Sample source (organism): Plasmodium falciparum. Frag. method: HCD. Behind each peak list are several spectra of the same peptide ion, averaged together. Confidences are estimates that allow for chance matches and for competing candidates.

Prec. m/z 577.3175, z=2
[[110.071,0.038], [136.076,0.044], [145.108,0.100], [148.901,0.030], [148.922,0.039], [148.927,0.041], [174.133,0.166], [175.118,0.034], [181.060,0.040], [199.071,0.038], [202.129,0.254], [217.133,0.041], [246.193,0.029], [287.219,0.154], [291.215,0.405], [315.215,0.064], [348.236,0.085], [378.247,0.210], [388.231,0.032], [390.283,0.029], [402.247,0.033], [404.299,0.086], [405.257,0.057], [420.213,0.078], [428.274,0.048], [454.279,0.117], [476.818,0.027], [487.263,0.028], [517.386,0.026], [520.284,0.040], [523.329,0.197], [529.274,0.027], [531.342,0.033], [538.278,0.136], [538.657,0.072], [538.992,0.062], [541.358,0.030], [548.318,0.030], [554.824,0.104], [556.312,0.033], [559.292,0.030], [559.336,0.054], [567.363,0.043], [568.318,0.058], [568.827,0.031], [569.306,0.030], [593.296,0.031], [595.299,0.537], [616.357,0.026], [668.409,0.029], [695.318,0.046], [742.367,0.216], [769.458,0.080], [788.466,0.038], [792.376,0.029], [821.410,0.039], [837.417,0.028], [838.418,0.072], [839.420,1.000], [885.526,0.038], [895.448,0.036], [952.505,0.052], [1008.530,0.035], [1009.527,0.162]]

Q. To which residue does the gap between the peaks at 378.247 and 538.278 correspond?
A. The gap comes to 160.031. The residue that fits is cysteine (C) with carbamidomethylation, residue mass 160.031.

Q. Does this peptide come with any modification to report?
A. Yes - an iTRAQ 4-plex tag on the N-terminus, carbamidomethylation on C6 and an iTRAQ 4-plex tag on K8.

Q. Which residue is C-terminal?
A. K, that is, lysine.

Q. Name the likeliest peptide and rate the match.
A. (itraq4)-GLPFGC(cam)SK(itraq4) [99%]

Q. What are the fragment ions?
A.
* 291.215 = y_1
* 378.247 = y_2
* 538.278 = y_3
* 595.299 = y_4
* 742.367 = y_5
* 839.420 = y_6
* 420.213 = y_6^2+
* 952.505 = y_7
* 202.129 = b_1
* 315.215 = b_2
* 559.336 = b_4
* 616.357 = b_5
* 821.410 = y_6-18
* 287.219 = a_2
* 531.342 = a_4
* 568.318 = precursor-18^2+
* 145.108 = intact tag
* 568.827 = precursor-18^2+ M+1

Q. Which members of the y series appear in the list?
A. y1, y2, y3, y4, y5, y6 and y7.

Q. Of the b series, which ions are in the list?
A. b1, b2, b4 and b5.

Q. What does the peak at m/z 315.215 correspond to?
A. The ion observed at m/z 315.215 is b_2. It represents the first 2 residues (GL), charge 1+.